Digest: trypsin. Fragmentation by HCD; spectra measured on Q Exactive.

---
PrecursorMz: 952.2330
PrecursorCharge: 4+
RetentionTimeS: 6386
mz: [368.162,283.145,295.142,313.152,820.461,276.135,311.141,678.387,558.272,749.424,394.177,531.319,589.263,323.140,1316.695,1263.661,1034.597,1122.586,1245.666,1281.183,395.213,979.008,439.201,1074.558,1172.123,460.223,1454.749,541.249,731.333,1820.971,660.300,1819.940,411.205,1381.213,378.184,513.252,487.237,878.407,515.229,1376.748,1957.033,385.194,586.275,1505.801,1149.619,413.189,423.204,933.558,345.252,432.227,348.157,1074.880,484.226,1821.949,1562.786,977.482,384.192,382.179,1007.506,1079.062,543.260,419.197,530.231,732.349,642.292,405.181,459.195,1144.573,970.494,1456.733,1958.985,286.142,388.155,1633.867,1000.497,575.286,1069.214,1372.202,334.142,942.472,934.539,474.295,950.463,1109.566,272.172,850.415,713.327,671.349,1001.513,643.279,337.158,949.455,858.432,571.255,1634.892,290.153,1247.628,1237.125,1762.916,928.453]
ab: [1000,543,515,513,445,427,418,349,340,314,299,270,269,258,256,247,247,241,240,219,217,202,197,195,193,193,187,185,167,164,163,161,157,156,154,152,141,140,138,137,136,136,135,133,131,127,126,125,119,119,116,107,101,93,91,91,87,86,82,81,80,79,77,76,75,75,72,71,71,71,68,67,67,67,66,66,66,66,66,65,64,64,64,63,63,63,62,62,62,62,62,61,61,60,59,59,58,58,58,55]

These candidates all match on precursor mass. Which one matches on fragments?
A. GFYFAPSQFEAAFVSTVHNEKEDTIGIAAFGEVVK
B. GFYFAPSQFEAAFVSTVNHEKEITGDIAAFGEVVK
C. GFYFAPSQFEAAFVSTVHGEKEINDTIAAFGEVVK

Option C, GFYFAPSQFEAAFVSTVHGEKEINDTIAAFGEVVK. How many b and y ions match? 21 for A, 20 for B and 28 for C.

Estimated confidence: very high
Explained peaks: 276.135 = int AFG; 286.142 = int GEV; 290.153 = int AAF; 295.142 = int PSQ-H2O; 313.152 = int PSQ; 334.142 = int FGE; 345.252 = y3; 348.157 = int FEA; 368.162 = b3; 382.179 = int YFA; 384.192 = int APSQ; 405.181 = int QFE; 419.197 = int FEAA; 423.204 = int VHGE; 460.223 = int PSQF; 474.295 = y4; 487.237 = a4; 515.229 = b4; 531.319 = y5; 558.272 = a5; 586.275 = b5; 589.263 = int PSQFE; 660.300 = int PSQFEA; 678.387 = y6; 749.424 = y7; 820.461 = y8; 933.558 = y9; 970.494 = y18-NH3²⁺; 979.008 = y18²⁺; 1034.597 = y10; 1079.062 = y20²⁺; 1122.586 = y21²⁺; 1149.619 = y11; 1172.123 = y22²⁺; 1237.125 = y23-NH3²⁺; 1245.666 = y23²⁺; 1263.661 = y12; 1281.183 = y24²⁺; 1316.695 = y25²⁺; 1372.202 = y26-H2O²⁺; 1376.748 = y13; 1381.213 = y26²⁺; 1454.749 = y27²⁺; 1505.801 = y14; 1633.867 = y15; 1762.916 = y16; 1819.940 = y17; 1957.033 = y18